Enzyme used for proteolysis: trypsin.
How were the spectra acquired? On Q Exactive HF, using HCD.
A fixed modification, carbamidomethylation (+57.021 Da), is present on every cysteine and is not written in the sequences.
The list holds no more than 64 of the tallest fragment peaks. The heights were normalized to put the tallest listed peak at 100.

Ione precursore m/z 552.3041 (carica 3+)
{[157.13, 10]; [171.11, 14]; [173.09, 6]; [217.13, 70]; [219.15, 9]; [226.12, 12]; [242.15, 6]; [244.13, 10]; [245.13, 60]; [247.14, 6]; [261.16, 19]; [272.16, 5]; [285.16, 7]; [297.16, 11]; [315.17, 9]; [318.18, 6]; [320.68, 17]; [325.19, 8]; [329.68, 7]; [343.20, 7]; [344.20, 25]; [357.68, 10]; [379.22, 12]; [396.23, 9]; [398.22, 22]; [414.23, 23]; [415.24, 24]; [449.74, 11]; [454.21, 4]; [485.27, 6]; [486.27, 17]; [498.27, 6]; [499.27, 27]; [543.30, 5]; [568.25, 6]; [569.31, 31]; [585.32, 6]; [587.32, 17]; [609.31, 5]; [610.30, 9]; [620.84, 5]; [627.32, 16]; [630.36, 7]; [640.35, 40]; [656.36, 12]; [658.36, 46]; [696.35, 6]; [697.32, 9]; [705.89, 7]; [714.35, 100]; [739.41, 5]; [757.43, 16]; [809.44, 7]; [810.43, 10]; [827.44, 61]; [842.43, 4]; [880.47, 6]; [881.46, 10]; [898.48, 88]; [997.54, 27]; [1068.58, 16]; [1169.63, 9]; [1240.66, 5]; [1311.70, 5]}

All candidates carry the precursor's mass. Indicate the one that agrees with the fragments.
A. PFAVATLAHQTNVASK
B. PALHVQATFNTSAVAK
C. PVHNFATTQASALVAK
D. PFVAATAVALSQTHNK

Candidate D, PFVAATAVALSQTHNK.

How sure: secure
Peaks accounted for:
171.11  VA internal
173.09  AT internal
217.13  a2
219.15  FV-CO internal
242.15  VAA internal
244.13  y2-NH3
245.13  b2
247.14  FV internal
261.16  y2
272.16  TAV internal
315.17  AATA internal
318.18  FVA internal
343.20  VAAT internal
344.20  b3
357.68  y6++
398.22  y3
415.24  b4
449.74  y8++
454.21  SQTH internal
486.27  b5
499.27  y4
569.31  b6-H2O
585.32  y11++
587.32  b6
609.31  y5-H2O
620.84  y12++
627.32  y5
630.36  a7
640.35  b7-H2O
656.36  y13++
658.36  b7
696.35  y6-H2O
697.32  y6-NH3
705.89  y14++
714.35  y6
739.41  b8-H2O
757.43  b8
827.44  y7
880.47  y8-H2O
881.46  y8-NH3
898.48  y8
997.54  y9
1068.58  y10
1169.63  y11
1240.66  y12
1311.70  y13